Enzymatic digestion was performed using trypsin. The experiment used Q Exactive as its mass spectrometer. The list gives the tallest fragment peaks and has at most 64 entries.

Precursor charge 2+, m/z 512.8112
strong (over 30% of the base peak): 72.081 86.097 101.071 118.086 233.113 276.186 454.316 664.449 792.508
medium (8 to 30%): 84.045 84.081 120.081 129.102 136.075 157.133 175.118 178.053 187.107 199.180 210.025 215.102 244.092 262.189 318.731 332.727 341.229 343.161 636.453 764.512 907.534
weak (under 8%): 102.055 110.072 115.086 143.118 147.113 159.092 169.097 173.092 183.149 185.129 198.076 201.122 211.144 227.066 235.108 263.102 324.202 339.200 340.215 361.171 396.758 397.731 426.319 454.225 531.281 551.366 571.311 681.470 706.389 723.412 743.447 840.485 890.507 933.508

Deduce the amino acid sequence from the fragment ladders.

For precursor m/z 512.8112 and charge 2+: neutral mass 1023.608 Da.

y series | from C-terminus | start H2O + H+ (19.018):
y1 118.086: +99.068 = V
y2 233.113: +115.027 = D
y3 361.171: +128.058 = Q
y5 571.311: +210.140 = tentatively L/I + P, order unknown
y7 840.485: +269.174 = tentatively L/I + R, order unknown
Last y -> MH+ (whole peptide): 184.13 = tentatively A + L/I, order unknown

The b ions, taken from the N-terminus, build up from a proton (1.007):
b2 185.129: +184.122 = tentatively A + L/I, order unknown
b3 341.229: +156.100 = R
b4 454.316: +113.087 = L/I
b5 551.366: +97.050 = P
b6 664.449: +113.083 = L/I
b7 792.508: +128.059 = Q
b8 907.534: +115.026 = D
What is left from the last b ion to MH+ less water: 99.07 = V

Result: <gap 184.122>RLPLQDV, incomplete where a mass is shown. L stands for leucine or isoleucine, which have the same mass.

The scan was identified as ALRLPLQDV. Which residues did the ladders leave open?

184.122: AL, 184.121 by calculation
Total: 1023.608 Da calculated, 1023.608 Da from the precursor.

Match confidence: 99%
Annotated peaks: 72.081 = Imm-V; 84.045 = Imm-Q-NH3; 86.097 = Imm-L/I; 101.071 = Imm-Q; 118.086 = y1; 157.133 = a2; 183.149 = int(LP-CO); 185.129 = b2; 211.144 = int(LP); 215.102 = y2-H2O; 233.113 = y2; 244.092 = int(QD); 276.186 = b5 2+; 324.202 = b3-NH3; 332.727 = b6 2+; 339.200 = int(PLQ); 341.229 = b3; 343.161 = y3-H2O; 361.171 = y3; 396.758 = b7 2+; 426.319 = a4; 454.316 = b4; 551.366 = b5; 571.311 = y5; 636.453 = a6; 664.449 = b6; 764.512 = a7; 792.508 = b7; 840.485 = y7; 890.507 = b8-NH3; 907.534 = b8